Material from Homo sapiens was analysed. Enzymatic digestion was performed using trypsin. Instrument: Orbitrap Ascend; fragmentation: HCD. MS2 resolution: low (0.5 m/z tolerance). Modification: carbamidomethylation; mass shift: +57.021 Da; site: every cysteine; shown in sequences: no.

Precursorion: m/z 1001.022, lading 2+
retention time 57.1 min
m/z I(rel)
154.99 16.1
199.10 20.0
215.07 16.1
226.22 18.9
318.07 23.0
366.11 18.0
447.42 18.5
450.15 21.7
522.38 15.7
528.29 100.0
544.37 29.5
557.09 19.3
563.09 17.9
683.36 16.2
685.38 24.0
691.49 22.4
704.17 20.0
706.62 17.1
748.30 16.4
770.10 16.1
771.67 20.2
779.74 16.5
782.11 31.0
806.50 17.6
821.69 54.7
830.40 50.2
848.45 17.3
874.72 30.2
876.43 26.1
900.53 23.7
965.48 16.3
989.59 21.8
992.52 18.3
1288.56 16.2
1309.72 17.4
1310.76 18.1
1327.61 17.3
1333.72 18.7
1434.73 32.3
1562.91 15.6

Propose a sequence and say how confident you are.
LLDPQTNTEIANYPIYK(+8) (firm)

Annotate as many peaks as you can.
- 154.99: y1
- 318.07: y2
- 528.29: y4
- 691.49: y5
- 876.43: y7
- 989.59: y8
- 1333.72: y11
- 1434.73: y12
- 1562.91: y13
- 782.11: y13²⁺
- 830.40: y14²⁺
- 1310.76: b12
- 821.69: y14-H2O²⁺
- 199.10: a2

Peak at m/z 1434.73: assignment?
m/z 1434.73 is labelled y12, which refers to the last 12 residues (TNTEIANYPIYK), charge 1+.

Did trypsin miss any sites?
None.

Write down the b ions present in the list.
b12.